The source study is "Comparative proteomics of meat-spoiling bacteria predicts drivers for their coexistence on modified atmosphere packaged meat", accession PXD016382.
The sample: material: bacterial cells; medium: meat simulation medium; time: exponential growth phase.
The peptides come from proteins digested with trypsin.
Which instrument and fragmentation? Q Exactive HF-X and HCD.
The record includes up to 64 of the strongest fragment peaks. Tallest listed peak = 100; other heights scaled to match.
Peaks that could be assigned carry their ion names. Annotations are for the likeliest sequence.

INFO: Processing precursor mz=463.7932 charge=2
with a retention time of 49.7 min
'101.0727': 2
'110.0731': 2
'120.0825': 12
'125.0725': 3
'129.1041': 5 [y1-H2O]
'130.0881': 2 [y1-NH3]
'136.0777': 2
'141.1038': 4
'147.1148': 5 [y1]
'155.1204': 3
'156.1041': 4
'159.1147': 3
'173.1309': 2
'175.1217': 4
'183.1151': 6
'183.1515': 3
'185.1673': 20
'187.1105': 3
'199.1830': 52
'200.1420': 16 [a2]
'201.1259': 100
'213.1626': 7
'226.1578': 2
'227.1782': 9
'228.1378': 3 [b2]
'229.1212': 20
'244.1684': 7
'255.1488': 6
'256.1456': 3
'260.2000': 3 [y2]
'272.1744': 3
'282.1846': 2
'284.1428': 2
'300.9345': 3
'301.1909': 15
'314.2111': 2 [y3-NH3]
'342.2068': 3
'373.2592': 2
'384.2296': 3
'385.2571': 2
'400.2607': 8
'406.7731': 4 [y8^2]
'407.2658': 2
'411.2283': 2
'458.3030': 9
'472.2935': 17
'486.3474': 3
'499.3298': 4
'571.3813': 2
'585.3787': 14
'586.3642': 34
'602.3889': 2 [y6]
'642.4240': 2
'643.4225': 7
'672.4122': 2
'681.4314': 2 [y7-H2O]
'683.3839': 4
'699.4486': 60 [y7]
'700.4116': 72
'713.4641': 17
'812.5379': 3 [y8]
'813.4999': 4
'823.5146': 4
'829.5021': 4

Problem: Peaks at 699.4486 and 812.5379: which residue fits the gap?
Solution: For a gap of 113.0893, the match is leucine or isoleucine (L/I), with residue mass 113.0841.

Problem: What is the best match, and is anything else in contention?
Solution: NIPSAIALK
Posterior probability: 0.85

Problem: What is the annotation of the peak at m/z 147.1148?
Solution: The peak at m/z 147.1148 is the ion y1, which here means the last residue (K), charge 1+.